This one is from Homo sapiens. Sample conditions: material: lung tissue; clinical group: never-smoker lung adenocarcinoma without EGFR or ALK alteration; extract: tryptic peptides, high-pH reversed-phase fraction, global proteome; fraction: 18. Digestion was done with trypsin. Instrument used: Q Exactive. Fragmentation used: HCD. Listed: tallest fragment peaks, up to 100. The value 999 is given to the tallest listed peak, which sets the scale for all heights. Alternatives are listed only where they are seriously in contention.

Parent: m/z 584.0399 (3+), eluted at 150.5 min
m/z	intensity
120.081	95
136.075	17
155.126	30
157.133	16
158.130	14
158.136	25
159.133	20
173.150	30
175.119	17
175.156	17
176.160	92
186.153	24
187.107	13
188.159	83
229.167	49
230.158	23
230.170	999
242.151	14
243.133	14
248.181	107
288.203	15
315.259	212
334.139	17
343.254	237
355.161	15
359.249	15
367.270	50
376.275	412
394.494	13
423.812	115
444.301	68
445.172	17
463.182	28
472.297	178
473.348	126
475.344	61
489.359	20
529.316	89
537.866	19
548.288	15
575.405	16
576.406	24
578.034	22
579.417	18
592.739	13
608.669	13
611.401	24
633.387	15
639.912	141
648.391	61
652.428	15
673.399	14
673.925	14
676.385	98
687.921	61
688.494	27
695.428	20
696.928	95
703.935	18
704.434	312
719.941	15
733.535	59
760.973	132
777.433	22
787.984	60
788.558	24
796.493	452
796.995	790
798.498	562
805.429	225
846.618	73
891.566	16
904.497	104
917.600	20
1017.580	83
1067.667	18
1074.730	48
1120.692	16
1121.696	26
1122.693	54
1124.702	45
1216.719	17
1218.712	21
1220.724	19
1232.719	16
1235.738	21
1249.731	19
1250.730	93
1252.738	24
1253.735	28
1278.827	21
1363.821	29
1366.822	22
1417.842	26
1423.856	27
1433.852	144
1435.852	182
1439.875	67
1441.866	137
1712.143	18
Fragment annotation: immonium F (120.081), whole tag (230.170), a1 (315.259), int EGF (334.139), b1 (343.254), y1-NH3 (359.249), y2++ (367.270), y1 (376.275), y3++ (423.812), a2 (444.301), int EGFE (463.182), b2 (472.297), y4++ (473.348), b3 (529.316), y5++ (537.866), precursor-H2O+++ (578.034), y6++ (611.401), y7++ (639.912), a4 (648.391), b4 (676.385), b8++ (687.921), y8-H2O++ (695.428), y8++ (704.434), y2 (733.535), a5 (777.433), b5 (805.429), y3 (846.618), b6 (904.497), b7 (1017.580), y5 (1074.730), y7 (1278.827)
Candidates, best first:
  [TMT6plex]-IEGFEVLK[TMT6plex]K[TMT6plex]	0.99
Matched intensity: 49% | Cleavages seen: 8 of 8 | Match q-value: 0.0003 | Protein match: Protein phosphatase 1 regulatory subunit 7 (PPP1R7, Q15435) | Measured neutral mass: 1749.098 Da